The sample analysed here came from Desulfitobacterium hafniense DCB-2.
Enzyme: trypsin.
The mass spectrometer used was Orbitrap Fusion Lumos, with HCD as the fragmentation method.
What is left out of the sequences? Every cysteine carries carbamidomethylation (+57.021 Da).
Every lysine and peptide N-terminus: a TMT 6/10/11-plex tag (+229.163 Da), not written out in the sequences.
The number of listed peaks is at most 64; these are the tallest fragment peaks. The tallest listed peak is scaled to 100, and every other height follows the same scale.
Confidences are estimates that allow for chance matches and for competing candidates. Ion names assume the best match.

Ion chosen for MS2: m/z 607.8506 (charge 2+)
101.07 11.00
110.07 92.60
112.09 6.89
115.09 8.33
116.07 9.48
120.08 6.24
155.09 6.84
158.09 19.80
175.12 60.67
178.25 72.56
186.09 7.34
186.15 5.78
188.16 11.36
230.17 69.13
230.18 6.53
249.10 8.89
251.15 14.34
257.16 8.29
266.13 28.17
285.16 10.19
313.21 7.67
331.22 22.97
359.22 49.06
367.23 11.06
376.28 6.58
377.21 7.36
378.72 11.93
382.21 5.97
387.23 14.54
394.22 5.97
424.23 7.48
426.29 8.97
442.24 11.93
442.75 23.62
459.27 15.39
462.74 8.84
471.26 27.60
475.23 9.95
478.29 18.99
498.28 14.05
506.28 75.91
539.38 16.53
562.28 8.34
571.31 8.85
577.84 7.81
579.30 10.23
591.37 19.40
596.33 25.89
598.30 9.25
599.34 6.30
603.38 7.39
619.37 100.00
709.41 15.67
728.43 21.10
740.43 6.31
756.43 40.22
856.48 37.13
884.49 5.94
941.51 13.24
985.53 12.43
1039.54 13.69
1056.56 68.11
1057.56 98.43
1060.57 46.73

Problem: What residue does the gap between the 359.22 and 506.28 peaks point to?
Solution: The interval measures 147.06 and matches phenylalanine (F), residue mass 147.07.

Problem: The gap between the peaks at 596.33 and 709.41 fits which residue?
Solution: Spacing 113.08 -> leucine or isoleucine (L/I), residue mass 113.08.

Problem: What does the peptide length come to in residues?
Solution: A total of 8 residues.

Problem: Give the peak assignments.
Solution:
175.12  y1
459.27  y4
596.33  y5
709.41  y6
856.48  y7
359.22  b1
506.28  b2
619.37  b3
756.43  b4
378.72  b4²⁺
884.49  b5
442.75  b5²⁺
941.51  b6
471.26  b6²⁺
158.09  y1-NH3
257.16  y2-NH3
442.24  y4-NH3
579.30  y5-NH3
462.74  b6-NH3²⁺
331.22  a1
478.29  a2
591.37  a3
728.43  a4
599.34  parent-NH3²⁺
186.09  internal QG
251.15  internal LH
266.13  internal HQ
285.16  internal QGV
101.07  imm(Q)
110.07  imm(H)
112.09  imm(R-NH3)
120.08  imm(F)
230.17  intact tag

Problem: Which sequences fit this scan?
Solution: {"EFLHQGVR": "99%"}

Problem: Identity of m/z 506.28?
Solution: m/z 506.28 is identified as b2, representing the first 2 residues (EF), charge 1+.

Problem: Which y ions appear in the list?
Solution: y1, y4, y5, y6 and y7.